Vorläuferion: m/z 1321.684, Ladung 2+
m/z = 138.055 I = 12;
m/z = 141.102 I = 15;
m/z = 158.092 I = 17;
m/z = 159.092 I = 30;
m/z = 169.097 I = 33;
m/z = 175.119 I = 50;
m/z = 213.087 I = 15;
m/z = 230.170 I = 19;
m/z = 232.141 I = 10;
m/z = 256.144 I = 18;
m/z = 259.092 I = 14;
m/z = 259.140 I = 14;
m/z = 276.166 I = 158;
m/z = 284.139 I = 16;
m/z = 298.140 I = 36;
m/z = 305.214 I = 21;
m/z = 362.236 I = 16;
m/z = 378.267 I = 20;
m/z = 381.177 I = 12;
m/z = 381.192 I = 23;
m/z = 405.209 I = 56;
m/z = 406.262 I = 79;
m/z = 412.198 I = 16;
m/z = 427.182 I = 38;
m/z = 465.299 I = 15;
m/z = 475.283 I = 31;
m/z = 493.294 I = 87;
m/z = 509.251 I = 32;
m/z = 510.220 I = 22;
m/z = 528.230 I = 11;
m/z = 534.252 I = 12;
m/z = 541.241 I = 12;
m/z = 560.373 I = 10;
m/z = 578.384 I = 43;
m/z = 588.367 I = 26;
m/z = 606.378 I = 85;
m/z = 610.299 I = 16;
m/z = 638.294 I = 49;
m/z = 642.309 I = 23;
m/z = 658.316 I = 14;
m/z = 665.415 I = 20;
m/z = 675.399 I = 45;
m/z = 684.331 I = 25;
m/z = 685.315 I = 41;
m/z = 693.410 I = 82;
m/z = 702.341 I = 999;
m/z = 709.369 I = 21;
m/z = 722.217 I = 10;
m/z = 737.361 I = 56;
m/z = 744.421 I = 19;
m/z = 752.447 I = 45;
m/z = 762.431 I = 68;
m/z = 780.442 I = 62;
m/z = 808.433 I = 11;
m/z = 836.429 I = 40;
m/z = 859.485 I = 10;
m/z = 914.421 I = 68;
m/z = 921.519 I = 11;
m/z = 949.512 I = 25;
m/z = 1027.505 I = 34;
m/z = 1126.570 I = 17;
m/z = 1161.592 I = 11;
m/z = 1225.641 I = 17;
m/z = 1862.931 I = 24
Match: [TMTpro]-TSLSSPPWQEVVLPDPAEETR, 0.99
Modifications: a TMTpro tag on the N-terminus
Elemental formula: C111[13C]7H185N27[15N]2O39
Calculated mass: 2641.3560 Da
Share of listed intensity explained: 91%
Cleavages seen: 14 of 20
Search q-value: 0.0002
Protein match: Large ribosomal subunit protein bL21m (Mrpl21, A0A8I5ZYV7)
Species: Rattus norvegicus
Observed mass: 2641.353 Da
Order not shown by the fragments: P6-E10, P14-D15, P16-A17
Fragment assignments: [(141.10, "internal PA-CO"), (158.09, "y1-NH3+"), (159.09, "imm(W)"), (169.10, "internal PA"), (175.12, "y1+"), (213.09, "internal PD"), (256.14, "internal PW-CO"), (259.09, "internal EE"), (259.14, "y2-NH3+"), (276.17, "y2+"), (284.14, "internal PW"), (298.14, "internal PAE"), (305.21, "intact tag"), (378.27, "a1+"), (381.18, "internal PDPA"), (381.19, "internal PPW"), (405.21, "y3+"), (406.26, "b1+"), (412.20, "internal PWQ"), (427.18, "internal PAEE"), (465.30, "a2+"), (475.28, "b2-H2O+"), (493.29, "b2+"), (509.25, "internal PPWQ"), (510.22, "internal PDPAE"), (528.23, "internal PAEET"), (534.25, "y4+"), (541.24, "internal PWQE"), (578.38, "a3+"), (588.37, "b3-H2O+"), (606.38, "b3+"), (638.29, "internal PPWQE"), (665.42, "a4+"), (675.40, "b4-H2O+"), (684.33, "y6-H2O+"), (685.32, "y6-NH3+"), (693.41, "b4+"), (702.34, "y6+"), (737.36, "internal PPWQEV"), (752.45, "a5+"), (762.43, "b5-H2O+"), (780.44, "b5+"), (859.49, "b6-H2O+"), (914.42, "y8+"), (1027.51, "y9+"), (1126.57, "y10+"), (1225.64, "y11+"), (1862.93, "y16+")]

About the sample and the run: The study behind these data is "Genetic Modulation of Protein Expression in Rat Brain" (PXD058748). The sample is from Rattus norvegicus. Recorded for this sample: material: whole brain. Protease for the digest: trypsin. Acquisition: HCD on Orbitrap Fusion.